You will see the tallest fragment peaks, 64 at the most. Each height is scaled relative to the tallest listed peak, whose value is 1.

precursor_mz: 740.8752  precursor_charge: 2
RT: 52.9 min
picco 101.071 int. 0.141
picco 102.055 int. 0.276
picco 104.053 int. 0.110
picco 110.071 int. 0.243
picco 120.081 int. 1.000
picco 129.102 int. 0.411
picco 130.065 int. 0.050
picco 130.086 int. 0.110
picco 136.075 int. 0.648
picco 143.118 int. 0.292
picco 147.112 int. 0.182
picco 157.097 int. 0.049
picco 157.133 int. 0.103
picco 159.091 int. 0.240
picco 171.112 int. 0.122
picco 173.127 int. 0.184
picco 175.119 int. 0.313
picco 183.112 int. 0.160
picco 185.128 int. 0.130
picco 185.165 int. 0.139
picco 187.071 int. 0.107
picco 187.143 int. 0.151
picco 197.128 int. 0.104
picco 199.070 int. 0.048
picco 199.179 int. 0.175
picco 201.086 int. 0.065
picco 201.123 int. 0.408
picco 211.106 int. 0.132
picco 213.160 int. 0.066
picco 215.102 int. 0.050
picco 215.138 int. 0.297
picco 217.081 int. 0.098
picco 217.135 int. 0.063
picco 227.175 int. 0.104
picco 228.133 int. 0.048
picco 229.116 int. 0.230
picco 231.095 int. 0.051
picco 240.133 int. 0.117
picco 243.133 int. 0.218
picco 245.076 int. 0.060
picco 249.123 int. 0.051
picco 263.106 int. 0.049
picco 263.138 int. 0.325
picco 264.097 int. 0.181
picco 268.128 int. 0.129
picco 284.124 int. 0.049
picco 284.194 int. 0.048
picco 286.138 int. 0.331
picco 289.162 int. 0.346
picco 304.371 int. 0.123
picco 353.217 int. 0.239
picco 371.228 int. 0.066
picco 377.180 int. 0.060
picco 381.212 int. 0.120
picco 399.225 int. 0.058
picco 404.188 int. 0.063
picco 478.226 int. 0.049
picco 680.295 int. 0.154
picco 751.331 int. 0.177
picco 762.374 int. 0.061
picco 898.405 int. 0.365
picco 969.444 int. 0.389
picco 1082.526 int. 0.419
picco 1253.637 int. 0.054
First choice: EVGILAFAFQ[Deamidated]DGGR
Estimated probability: 50%
Also possible: EVGLLAFAFQ[Deamidated]DGGR 50%
Precursor neutral mass: 1479.736 Da
Peak identities, taking the likeliest candidate: 175.119: y1, 289.162: y3, 404.188: y4, 680.295: y6, 751.331: y7, 898.405: y8, 969.444: y9, 1082.526: y10, 229.116: b2, 286.138: b3, 399.225: b4, 211.106: b2-H2O, 268.128: b3-H2O, 381.212: b4-H2O, 102.055: a1, 201.123: a2, 371.228: a4, 129.102: internal VG-CO, 143.118: internal GI-CO, 157.097: internal VG, 157.133: internal LA-CO, 171.112: internal GI, 185.128: internal LA, 199.179: internal IL-CO, 217.081: internal Q[Deamidated]D-CO, 227.175: internal IL, 245.076: internal Q[Deamidated]D, 284.194: internal GIL, 120.081: F immonium

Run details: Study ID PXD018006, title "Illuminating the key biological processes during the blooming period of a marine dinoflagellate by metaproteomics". The sample originates from Prorocentrum donghaiense. Experimental condition: material: cells (field phytoplankton); setting: coastal sea, dinoflagellate bloom area; extract: tryptic peptides, high-pH reversed-phase fraction. The proteins were cleaved with trypsin. Acquisition details: instrument Q Exactive HF, fragmentation HCD.